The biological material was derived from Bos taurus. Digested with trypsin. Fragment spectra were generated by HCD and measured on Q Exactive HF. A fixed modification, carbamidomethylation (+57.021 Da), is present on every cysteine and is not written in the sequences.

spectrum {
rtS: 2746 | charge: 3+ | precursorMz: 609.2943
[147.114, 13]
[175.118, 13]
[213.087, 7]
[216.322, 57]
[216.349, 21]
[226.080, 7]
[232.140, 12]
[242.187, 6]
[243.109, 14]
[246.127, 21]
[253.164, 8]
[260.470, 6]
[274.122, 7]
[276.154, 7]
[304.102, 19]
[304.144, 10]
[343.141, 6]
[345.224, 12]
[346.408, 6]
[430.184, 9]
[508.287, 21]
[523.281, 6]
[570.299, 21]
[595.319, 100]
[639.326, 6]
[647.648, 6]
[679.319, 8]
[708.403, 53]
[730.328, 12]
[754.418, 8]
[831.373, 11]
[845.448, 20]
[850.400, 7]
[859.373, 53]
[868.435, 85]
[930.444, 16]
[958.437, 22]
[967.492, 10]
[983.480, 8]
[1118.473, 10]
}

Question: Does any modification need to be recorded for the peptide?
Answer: None.

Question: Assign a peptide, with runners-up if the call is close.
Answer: LRQGDCEVCISYLGR
P(correct): 0.99

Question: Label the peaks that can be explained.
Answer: 595.319 y(5) | 868.435 y(7) | 708.403 y(6) | 859.373 b(7) | 958.437 b(8) | 246.127 internal CI-CO | 570.299 b(5) | 508.287 y(4) | 930.444 a(8) | 175.118 y(1) | 232.140 y(2) | 730.328 b(6) | 345.224 y(3) | 831.373 a(7) | 967.492 y(8) | 1118.473 b(9) | 430.184 b(7)++ | 253.164 b(2)-NH3 | 274.122 internal CI

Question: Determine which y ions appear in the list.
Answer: y1, y2, y3, y4, y5, y6, y7 and y8.

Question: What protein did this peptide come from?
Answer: Mesencephalic astrocyte-derived neurotrophic factor (MANF, P80513), residues 22 to 36.

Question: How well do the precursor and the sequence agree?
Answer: Calculated m/z 609.2943 implies an error of 0.0 ppm.

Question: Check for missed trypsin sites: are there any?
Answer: The peptide has 1, after R2.